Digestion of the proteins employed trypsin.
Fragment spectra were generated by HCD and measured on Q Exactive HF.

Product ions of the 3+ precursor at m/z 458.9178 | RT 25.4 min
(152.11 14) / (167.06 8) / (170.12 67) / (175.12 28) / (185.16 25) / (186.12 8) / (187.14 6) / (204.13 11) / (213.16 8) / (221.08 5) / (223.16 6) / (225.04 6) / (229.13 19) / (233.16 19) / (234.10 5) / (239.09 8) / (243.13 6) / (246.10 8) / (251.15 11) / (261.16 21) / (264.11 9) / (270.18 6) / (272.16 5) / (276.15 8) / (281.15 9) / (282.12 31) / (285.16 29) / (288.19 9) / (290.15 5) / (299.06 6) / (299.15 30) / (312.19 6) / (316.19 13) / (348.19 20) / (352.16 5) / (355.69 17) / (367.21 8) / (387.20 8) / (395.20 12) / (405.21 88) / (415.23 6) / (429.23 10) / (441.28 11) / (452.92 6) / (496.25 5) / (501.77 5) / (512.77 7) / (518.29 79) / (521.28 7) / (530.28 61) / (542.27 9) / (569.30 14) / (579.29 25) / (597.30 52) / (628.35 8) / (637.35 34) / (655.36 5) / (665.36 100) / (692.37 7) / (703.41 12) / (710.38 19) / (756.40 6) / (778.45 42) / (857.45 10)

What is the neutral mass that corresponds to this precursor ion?
1373.732 Da; that is (m/z − 1.00728) times 3.

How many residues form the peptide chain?
Number of residues: 13.

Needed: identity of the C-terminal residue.
K = lysine.

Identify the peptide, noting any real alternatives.
* TK(+86.04)GSHLFIGSGGK (0.90)

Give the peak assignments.
665.36 = y7+, 405.21 = y5+, 518.29 = y6+, 530.28 = y11++, 597.30 = b5+, 778.45 = y8+, 637.35 = y12++, 282.12 = internal GSH, 299.15 = b5++, 579.29 = b5-H2O+, 261.16 = y3+, 348.19 = y4+, 710.38 = b6+, 355.69 = b6++, 569.30 = a5+, 316.19 = b2+, 395.20 = internal GSHL, 204.13 = y2+, 251.15 = internal HL, 857.45 = b7+, 429.23 = b7++, 288.19 = a2+, 264.11 = internal GSH-H2O, 387.20 = y5-H2O+, 628.35 = y12-H2O++, 186.12 = y2-H2O+, 521.28 = y11-H2O++, 692.37 = b6-H2O+, 452.92 = precursor-H2O+++, 223.16 = internal HL-CO, 496.25 = internal K(+86.04)GSH, 501.77 = y10++, 272.16 = internal K(+86.04)G, 290.15 = b5-H2O++

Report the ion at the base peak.
Identity of m/z 665.36: y7+ - the last 7 residues (FIGSGGK), charge 1+.

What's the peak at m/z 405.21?
It is y5+ at m/z 405.21: the last 5 residues (GSGGK), charge 1+.

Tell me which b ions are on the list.
b2, b5, b6 and b7.

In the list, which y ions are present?
y2, y3, y4, y5, y6, y7, y8, y10, y11 and y12.